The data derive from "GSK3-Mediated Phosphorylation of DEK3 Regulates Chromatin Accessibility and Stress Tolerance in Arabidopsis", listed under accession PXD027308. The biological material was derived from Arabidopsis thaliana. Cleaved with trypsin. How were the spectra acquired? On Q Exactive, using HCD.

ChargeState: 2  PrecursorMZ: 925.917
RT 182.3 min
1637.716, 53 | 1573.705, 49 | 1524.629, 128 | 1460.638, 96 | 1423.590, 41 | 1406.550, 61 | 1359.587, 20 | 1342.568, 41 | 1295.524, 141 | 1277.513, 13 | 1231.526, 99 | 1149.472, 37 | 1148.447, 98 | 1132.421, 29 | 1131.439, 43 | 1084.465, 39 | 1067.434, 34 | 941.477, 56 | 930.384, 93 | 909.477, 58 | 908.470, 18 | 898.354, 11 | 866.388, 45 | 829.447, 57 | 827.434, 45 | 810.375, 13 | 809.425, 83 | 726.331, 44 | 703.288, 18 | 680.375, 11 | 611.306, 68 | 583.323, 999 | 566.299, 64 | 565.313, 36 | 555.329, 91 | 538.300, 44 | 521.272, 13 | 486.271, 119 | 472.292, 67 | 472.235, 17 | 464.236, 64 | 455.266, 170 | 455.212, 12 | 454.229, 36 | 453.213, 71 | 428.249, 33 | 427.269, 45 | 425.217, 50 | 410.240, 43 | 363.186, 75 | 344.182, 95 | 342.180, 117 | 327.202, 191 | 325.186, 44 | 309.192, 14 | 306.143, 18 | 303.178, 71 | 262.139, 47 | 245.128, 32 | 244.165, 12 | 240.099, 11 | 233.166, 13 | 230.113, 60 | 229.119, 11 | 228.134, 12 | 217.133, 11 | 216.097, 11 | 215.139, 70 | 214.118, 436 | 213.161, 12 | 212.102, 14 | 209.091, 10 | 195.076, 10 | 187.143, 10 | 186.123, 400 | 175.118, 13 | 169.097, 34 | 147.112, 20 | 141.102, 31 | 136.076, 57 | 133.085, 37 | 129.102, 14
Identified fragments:
| m/z | ion |
|---|---|
| 147.112 | y1 +K |
| 262.139 | y2 +D |
| 363.186 | y3 +T |
| 464.236 | y4 +T |
| 611.306 | y5 +F |
| 726.331 | y6 +D |
| 930.384 | y8 +GM[+15.9949] |
| 1148.447 | y9 +W[+31.9898] |
| 1295.524 | y10 +F |
| 1423.590 | y11 +Q |
| 1524.629 | y12 +T |
| 1637.716 | y13 +L |
| 214.118 | b2 +NV |
| 327.202 | b3 +L |
| 428.249 | b4 +T |
| 129.102 | y1-H2O |
| 866.388 | y8-CH4SO |
| 1131.439 | y9-NH3 |
| 1231.526 | y10-CH4SO |
| 1277.513 | y10-H2O |
| 1359.587 | y11-CH4SO |
| 1406.550 | y11-NH3 |
| 703.288 | y11-H2O++ |
| 1460.638 | y12-CH4SO |
| 1573.705 | y13-CH4SO |
| 309.192 | b3-H2O |
| 410.240 | b4-H2O |
| 538.300 | b5-H2O |
| 186.123 | a2 |
Best hit: NVLTQFW[+31.9898]GM[+15.9949]DFTTDK
ID confidence: 90%
PTMs: dioxidation on W7 and oxidation on M9
Monoisotopic mass: 1849.8193 Da
Bonds covered: 12 of 14